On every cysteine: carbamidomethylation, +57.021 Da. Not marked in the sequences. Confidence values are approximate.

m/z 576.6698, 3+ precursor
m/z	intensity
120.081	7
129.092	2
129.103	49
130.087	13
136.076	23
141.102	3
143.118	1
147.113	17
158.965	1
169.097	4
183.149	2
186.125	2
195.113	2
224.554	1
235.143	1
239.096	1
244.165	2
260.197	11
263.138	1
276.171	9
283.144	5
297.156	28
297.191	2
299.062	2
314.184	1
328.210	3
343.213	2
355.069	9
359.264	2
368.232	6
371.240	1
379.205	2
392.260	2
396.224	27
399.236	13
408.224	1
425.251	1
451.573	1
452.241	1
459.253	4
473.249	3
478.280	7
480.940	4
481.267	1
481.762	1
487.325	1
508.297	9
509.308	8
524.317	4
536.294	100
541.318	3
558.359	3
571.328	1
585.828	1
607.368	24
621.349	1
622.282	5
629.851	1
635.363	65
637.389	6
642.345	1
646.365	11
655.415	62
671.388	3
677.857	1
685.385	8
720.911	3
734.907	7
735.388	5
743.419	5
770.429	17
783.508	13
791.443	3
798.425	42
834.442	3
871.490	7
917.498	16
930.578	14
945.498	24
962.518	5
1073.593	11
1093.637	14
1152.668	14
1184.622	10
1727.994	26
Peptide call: RLEHVYFKPAQVIK, 99%
Modifications: none
Monoisotopic mass: 1726.9883 Da
Cleavages seen: 11 of 13
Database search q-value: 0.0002
Source protein: Eukaryotic translation initiation factor 3 subunit C (NIP1, A0A366PA69)
Taxon: Verticillium dahliae
Residues the ladder does not order: R1-E3
Ion assignments:
b4 536.294
b5 635.363
y6 655.415
y1-H2O 129.103
b6 798.425
int PAQ 297.156
int PAQV 396.224
parent 1727.994
a5 607.368
b7 945.498
imm Y 136.076
y1 147.113
a6 770.429
a7 917.498
y8 930.578
y9 1093.637
b3 399.236
y1-NH3 130.087
y7 783.508
y2 260.197
b8 1073.593
a4 508.297
int FK 276.171
int PAQVI 509.308
b12++ 734.907
imm F 120.081
int PA 169.097
b7++ 473.249
b13++ 791.443
y5 558.359
y6++ 328.210
y12-H2O++ 720.911
int PA-CO 141.102
int KPA 297.191
y3 359.264
y4++ 244.165
y7++ 392.260
int VY-CO 235.143
b9++ 585.828
y4 487.325
a3 371.240
int VY 263.138
int KPAQ 425.251
b10++ 621.349

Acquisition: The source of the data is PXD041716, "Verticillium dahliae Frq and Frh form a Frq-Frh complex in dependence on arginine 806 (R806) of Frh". The sample material stems from Verticillium dahliae JR2. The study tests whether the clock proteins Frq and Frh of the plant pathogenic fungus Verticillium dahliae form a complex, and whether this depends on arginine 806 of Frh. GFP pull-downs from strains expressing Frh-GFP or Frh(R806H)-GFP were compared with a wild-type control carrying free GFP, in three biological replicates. Recorded for this sample: strain: JR2; material: mycelium; medium: simulated xylem medium; time: 2 days; extract: GFP pull-down eluate. The protease used was trypsin. Analysis was carried out on Q Exactive HF. Note that fragments of known charge are reported as if singly charged.